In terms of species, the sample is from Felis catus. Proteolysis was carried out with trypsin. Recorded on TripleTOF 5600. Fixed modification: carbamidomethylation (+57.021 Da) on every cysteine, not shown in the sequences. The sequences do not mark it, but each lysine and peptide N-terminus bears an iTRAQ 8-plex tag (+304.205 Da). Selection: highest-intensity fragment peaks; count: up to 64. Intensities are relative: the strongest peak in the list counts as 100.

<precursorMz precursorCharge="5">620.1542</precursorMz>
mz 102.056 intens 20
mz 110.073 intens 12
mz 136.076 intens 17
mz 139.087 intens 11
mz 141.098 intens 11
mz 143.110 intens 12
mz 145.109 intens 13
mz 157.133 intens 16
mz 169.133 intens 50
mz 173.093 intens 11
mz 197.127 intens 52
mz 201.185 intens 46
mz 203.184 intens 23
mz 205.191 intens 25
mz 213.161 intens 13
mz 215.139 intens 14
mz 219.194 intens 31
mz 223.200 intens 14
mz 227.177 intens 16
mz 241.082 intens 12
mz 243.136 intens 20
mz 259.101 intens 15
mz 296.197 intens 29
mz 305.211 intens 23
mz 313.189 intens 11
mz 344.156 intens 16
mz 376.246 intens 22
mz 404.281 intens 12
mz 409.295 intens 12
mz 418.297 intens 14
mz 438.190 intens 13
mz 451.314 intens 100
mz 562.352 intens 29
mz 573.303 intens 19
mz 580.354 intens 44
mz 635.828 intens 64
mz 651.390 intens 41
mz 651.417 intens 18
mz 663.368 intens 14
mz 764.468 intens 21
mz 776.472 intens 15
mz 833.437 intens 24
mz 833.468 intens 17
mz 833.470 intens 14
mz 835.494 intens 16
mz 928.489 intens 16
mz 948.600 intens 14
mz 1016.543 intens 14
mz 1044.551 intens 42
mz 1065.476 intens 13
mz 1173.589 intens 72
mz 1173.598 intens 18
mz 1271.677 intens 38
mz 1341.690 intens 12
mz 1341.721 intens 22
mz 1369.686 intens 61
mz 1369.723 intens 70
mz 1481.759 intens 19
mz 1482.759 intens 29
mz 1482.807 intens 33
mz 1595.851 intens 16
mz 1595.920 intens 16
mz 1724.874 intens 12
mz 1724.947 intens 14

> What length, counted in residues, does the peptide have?
The peptide is 22 residues long.

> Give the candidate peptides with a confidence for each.
* AWRDPNEPVLLEEPVVLALAEK, probability 0.99

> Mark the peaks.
{"451.314": "y1", "580.354": "y2", "651.390": "y3", "764.468": "y4", "948.600": "y6", "376.246": "b1", "833.468": "b4", "1044.551": "b6", "1173.598": "b7", "635.828": "b8^2+", "1369.723": "b9", "1482.807": "b10", "1724.947": "b12", "562.352": "y2-18", "1016.543": "b15-18^2+", "1341.721": "a9", "296.197": "int PVV", "102.056": "imm(E)", "305.211": "tag ion"}